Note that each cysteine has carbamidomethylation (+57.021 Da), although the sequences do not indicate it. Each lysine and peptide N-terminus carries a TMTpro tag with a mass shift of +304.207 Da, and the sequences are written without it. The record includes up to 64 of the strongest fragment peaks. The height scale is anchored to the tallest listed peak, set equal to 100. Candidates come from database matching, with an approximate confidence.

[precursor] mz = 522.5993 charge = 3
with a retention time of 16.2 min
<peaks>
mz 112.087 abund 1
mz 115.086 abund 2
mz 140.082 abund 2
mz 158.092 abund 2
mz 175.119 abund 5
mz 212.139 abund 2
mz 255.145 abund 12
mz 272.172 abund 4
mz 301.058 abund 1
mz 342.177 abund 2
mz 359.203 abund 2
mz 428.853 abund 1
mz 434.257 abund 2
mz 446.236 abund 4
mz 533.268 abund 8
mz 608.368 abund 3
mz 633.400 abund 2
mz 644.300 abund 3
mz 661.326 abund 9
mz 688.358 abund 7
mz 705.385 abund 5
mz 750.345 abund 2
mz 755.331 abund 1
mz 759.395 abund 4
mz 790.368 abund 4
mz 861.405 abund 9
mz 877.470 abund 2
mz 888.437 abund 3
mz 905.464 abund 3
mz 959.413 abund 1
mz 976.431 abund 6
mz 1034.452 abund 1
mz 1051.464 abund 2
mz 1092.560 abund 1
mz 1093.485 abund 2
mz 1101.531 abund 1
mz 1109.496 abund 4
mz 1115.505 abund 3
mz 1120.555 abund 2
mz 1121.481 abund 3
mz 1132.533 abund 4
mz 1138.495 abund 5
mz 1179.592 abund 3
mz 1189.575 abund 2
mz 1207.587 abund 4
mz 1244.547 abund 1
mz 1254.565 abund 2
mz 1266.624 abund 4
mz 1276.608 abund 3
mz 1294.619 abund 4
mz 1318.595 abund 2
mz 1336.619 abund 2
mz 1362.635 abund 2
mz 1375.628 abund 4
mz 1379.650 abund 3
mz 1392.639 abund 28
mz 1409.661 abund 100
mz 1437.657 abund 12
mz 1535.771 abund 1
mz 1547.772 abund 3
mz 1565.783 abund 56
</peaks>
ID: ERDAEQSSSPR, 99%
Calculated mass: 1564.7766 Da
Precursor error: -0.3 ppm
Matched intensity: 49%
Cleavages seen: 10 of 10
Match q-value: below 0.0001
Precursor neutral mass: 1564.776 Da
Annotation:
m/z 1565.783: prec
m/z 255.145: y2-NH3
m/z 861.405: y8
m/z 661.326: y6
m/z 533.268: y5
m/z 688.358: b3-NH3
m/z 976.431: y9
m/z 175.119: y1
m/z 705.385: b3
m/z 272.172: y2
m/z 1294.619: b9
m/z 1132.533: y10
m/z 759.395: b4-NH3
m/z 1207.587: b8
m/z 790.368: y7
m/z 1266.624: a9
m/z 446.236: y4
m/z 1115.505: y10-NH3
m/z 905.464: b5
m/z 644.300: y6-NH3
m/z 888.437: b5-NH3
m/z 1276.608: b9-H2O
m/z 1179.592: a8
m/z 1120.555: b7
m/z 158.092: y1-NH3
m/z 342.177: y3-NH3
m/z 1189.575: b8-H2O
m/z 434.257: b1
m/z 359.203: y3
m/z 877.470: a5
m/z 1092.560: a7
m/z 959.413: y9-NH3
m/z 112.087: R-NH3 immonium

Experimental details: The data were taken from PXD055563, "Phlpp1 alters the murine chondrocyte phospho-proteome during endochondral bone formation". Taxonomy: Mus musculus. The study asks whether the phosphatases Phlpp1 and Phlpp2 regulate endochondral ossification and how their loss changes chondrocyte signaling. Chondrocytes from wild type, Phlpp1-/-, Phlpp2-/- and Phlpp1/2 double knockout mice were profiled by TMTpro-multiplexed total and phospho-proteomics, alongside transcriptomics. Sample details: material: chondrocytes; extract: total protein (unenriched); fraction: 05. The digesting enzyme was trypsin. Mass spectrometer used: Orbitrap Fusion Lumos.